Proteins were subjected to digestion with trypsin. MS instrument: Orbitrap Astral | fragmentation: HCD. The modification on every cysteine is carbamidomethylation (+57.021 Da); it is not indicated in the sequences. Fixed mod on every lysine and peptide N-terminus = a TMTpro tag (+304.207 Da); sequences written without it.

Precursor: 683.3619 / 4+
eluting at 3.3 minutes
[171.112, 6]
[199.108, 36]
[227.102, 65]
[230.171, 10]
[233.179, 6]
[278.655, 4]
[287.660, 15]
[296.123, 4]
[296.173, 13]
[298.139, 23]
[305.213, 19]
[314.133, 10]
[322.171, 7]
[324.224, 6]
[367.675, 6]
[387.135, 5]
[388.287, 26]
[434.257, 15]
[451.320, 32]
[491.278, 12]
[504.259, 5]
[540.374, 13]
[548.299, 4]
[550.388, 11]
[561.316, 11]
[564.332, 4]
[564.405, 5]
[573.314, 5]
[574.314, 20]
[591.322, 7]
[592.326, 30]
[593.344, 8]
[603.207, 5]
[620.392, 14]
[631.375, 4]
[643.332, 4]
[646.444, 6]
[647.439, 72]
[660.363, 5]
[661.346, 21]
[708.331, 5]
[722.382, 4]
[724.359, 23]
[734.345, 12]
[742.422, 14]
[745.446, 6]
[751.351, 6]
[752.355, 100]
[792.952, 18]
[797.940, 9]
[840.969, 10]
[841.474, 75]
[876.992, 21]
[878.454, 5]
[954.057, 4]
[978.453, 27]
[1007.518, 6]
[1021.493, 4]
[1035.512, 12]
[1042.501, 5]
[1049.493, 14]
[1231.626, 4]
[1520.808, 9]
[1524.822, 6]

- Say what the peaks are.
  451.32 y1 +K
550.39 y2 +V
647.44 y3 +P
324.22 y3++
540.37 y4++ +K
620.39 y5++ +C
742.42 y7++ +DE
792.95 y8++ +T
841.47 y9++ +P
561.32 y9+++
876.99 y10++ +A
660.36 y12+++ +PE
434.26 b1 +E
491.28 b2 +G
592.33 b3 +T
752.36 b4 +C
978.45 b6 +PE
1049.49 b7 +A
1042.50 b13++
574.31 b3-H2O
734.35 b4-H2O
564.33 a3
724.36 a4
1021.49 a7
171.11 int. PT-CO
199.11 int. PT
227.10 int. PE
296.12 int. PTD-H2O
298.14 int. PEA
314.13 int. PTD
387.14 int. CPE
603.21 int. PTDEC
722.38 int. ECK
1035.51 int. PTDECK
305.21 tag ion

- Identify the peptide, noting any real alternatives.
  EGTCPEAPTDECKPVK - confident, 99%

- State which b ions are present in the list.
  b1, b2, b3, b4, b6, b7 and b13.

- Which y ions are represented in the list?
  y1, y2, y3, y4, y5, y7, y8, y9, y10 and y12.

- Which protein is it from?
  Serotransferrin (TF, P02787), residues 347 to 362.